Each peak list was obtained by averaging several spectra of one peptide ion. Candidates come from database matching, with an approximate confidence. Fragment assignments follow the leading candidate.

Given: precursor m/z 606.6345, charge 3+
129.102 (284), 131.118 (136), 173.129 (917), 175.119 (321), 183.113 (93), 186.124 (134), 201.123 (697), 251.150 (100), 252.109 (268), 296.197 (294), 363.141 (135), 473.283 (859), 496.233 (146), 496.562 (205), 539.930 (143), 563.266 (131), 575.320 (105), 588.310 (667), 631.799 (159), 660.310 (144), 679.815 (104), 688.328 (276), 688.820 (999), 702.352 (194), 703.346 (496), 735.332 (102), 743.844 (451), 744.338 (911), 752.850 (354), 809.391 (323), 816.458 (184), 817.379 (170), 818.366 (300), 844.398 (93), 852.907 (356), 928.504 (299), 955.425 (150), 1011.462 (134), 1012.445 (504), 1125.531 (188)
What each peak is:
* 173.129 = a2
* 175.119 = y1
* 183.113 = b2-H2O
* 201.123 = b2
* 251.150 = int HL
* 252.109 = int GGH
* 296.197 = b3-H2O
* 473.283 = y5
* 539.930 = y16³⁺
* 563.266 = y11²⁺
* 588.310 = y6
* 631.799 = y12²⁺
* 660.310 = y13²⁺
* 679.815 = y14-H2O²⁺
* 688.820 = y14²⁺
* 743.844 = y15-H2O²⁺
* 744.338 = y15-NH3²⁺
* 752.850 = y15²⁺
* 809.391 = y16²⁺
* 818.366 = y8
* 844.398 = y17-NH3²⁺
* 852.907 = y17²⁺
* 955.425 = y9
* 1012.445 = y10
* 1125.531 = y11
Shortlist: {"LSIQGGHLGHDN(deam)N(deam)GGIAR": 0.99}
Chemical formula: C75H120N26O27
Bond coverage: 13 of 17
Protein match: Antigen 43 (flu, P39180)
Protein positions: 746-763
Taxon: Escherichia coli

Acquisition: In terms of species, the sample is from Escherichia coli. Acquired with HCD fragmentation.